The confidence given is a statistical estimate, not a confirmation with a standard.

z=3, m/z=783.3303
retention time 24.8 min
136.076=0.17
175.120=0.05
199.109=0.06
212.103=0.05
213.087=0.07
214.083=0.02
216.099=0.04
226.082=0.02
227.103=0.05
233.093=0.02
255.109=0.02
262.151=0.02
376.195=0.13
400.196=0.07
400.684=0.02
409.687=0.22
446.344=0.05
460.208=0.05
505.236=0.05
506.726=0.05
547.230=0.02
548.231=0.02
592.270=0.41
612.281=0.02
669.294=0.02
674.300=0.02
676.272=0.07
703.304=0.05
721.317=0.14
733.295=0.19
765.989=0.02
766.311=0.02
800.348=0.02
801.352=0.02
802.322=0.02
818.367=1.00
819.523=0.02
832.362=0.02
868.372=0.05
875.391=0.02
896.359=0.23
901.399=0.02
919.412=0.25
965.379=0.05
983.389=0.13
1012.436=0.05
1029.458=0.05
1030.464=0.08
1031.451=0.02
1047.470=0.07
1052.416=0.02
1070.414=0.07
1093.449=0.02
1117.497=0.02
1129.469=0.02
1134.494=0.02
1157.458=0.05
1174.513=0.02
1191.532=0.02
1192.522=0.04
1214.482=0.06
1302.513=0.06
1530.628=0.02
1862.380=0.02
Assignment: RQDM[+15.9949]EGYSSSGSQTPESENSR, 0.99
PTMs: oxidation on M4; Theoretical neutral mass: 2346.9619 Da; Matched intensity: 83%; Cleavages seen: 18 of 20; Protein: GRAM domain-containing protein 2B (GRAMD2B, Q96HH9); Location: 262-282; Organism: Homo sapiens; Observed mass: 2346.969 Da; Residues whose order the peaks leave open: R1-D3
Fragment annotation:
136.076=0.17 imm Y
175.120=0.05 y1
199.109=0.06 internal-TP
212.103=0.05 ?
213.087=0.07 ?
214.083=0.02 ?
216.099=0.04 internal-SQ
226.082=0.02 ?
227.103=0.05 internal-PE
233.093=0.02 ?
255.109=0.02 ?
262.151=0.02 y2
376.195=0.13 y3
400.196=0.07 b3
400.684=0.02 y7-H2O²⁺
409.687=0.22 y7²⁺
446.344=0.05 ?
460.208=0.05 y8²⁺
505.236=0.05 y4
506.726=0.05 ?
547.230=0.02 b4
548.231=0.02 ?
592.270=0.41 y5
612.281=0.02 ?
669.294=0.02 b6-CH4SO
674.300=0.02 y13-H2O²⁺
676.272=0.07 b5
703.304=0.05 y6-H2O
721.317=0.14 y6
733.295=0.19 b6
765.989=0.02 ?
766.311=0.02 ?
800.348=0.02 y7-H2O
801.352=0.02 ?
802.322=0.02 ?
818.367=1.00 y7
819.523=0.02 ?
832.362=0.02 b7-CH4SO
868.372=0.05 ?
875.391=0.02 ?
896.359=0.23 b7
901.399=0.02 y8-H2O
919.412=0.25 y8
965.379=0.05 b8-H2O
983.389=0.13 b8
1012.436=0.05 ?
1029.458=0.05 y9-H2O
1030.464=0.08 ?
1031.451=0.02 ?
1047.470=0.07 y9
1052.416=0.02 b9-H2O
1070.414=0.07 b9
1093.449=0.02 b10-CH4SO
1117.497=0.02 ?
1129.469=0.02 ?
1134.494=0.02 y10
1157.458=0.05 b10
1174.513=0.02 y11-NH3
1191.532=0.02 y11
1192.522=0.04 ?
1214.482=0.06 b11
1302.513=0.06 ?
1530.628=0.02 b14
1862.380=0.02 ?

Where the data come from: Taxon: Homo sapiens. The proteins were cleaved with trypsin. Precursors were fragmented using HCD.